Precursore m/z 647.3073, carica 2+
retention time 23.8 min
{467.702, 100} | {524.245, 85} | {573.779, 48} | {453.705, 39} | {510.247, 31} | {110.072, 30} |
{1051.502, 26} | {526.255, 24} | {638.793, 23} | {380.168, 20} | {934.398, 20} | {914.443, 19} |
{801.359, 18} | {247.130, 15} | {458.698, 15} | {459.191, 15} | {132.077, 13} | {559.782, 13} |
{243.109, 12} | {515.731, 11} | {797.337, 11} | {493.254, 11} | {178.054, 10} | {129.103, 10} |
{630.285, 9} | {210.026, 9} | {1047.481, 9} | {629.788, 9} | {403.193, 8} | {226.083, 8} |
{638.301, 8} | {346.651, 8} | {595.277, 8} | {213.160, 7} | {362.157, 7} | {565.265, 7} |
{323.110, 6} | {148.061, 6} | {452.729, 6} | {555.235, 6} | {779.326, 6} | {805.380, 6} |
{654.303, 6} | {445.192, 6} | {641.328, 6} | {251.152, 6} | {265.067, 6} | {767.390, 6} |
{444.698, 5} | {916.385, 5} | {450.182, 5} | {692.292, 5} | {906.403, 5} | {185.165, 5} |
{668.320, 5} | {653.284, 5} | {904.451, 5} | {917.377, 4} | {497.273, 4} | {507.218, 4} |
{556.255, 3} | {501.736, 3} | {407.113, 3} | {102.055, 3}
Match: NQHLC[Carbamidomethyl]GSHLVE
Match probability: 0.99
PTMs: carbamidomethylation on C5
Formula: C53H84N18O18S
Theoretical neutral mass: 1292.5932 Da
Intensity explained: 72%
Backbone bonds with an ion: 8 of 10
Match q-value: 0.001
Fragment ions: imm(E) 102.055; imm(H) 110.072; y1+ 148.061; LV-CO internal 185.165; LV internal 213.160; b2-NH3+ 226.083; b2+ 243.109; y2+ 247.130; HL internal 251.152; b6-H2O++ 346.651; b3-H2O+ 362.157; b3+ 380.168; b8-H2O++ 458.698; b8-NH3++ 459.191; b8++ 467.702; b4+ 493.254; y4+ 497.273; b9-NH3++ 515.731; b9++ 524.245; y9++ 526.255; b10-NH3++ 565.265; b10++ 573.779; precursor-H2O++ 638.301; precursor-NH3++ 638.793; y6+ 641.328; b5+ 653.284; b6-H2O+ 692.292; b7-H2O+ 779.326; b7+ 797.337; y7+ 801.359; a8+ 906.403; y8+ 914.443; b8-H2O+ 916.385; b8-NH3+ 917.377; b8+ 934.398; b9+ 1047.481; y9+ 1051.502

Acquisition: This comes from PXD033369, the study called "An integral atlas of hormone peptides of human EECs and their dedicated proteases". organism=Homo sapiens. The sample: genotype: wild type. Take into account that no protease digestion was applied to these peptides. What were the spectra measured on? Orbitrap Exploris 480.